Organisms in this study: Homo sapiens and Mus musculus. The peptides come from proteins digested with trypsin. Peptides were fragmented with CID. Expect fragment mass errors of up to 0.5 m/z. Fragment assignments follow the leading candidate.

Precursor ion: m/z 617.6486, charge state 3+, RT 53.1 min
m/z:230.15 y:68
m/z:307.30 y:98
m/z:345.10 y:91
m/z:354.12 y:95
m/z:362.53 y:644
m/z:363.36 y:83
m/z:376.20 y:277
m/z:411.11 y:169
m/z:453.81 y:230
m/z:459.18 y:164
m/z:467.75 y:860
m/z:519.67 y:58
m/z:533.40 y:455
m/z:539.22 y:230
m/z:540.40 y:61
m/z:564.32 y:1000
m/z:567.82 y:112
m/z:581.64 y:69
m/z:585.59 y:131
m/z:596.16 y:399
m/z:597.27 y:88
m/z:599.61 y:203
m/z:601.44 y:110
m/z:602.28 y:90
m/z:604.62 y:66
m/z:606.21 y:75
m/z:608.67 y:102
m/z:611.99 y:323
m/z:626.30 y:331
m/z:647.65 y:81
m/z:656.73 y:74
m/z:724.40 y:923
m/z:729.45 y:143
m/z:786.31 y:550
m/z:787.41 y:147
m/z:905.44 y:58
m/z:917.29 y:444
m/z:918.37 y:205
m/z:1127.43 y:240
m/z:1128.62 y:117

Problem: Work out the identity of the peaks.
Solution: 376.20 y1 +K(tmt), 539.22 y2 +Y, 626.30 y3 +S, 786.31 y4 +C(cam), 917.29 y5 +M, 1127.43 y7 +PI, 564.32 y7^2+, 345.10 b1 +(tmt)-D, 230.15 b2^2+ +N, 596.16 b3 +H, 724.40 b4 +Q, 362.53 b4^2+, 411.11 b5^2+ +P, 467.75 b6^2+ +I, 533.40 b7^2+ +M, 656.73 b9^2+ +C(cam)S, 647.65 b9-H2O^2+, 729.45 b10-H2O^2+, 459.18 b2 or y5^2+, 540.40 y2 iso1, 597.27 b3 iso1, 787.41 y4 iso1, 918.37 y5 iso1, 1128.62 y7 iso1

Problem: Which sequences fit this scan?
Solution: (tmt)-DNHQPIMC(cam)SYK(tmt) - 0.99

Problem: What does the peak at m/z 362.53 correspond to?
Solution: Ion: b4^2+. m/z: 362.53. Corresponds to the first 4 residues (DNHQ), charge 2+.

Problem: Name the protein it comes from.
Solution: Cytoplasmic phosphatidylinositol transfer protein 1 (Pitpnc1, Q8K4R4, Mus musculus), residues 175 to 185.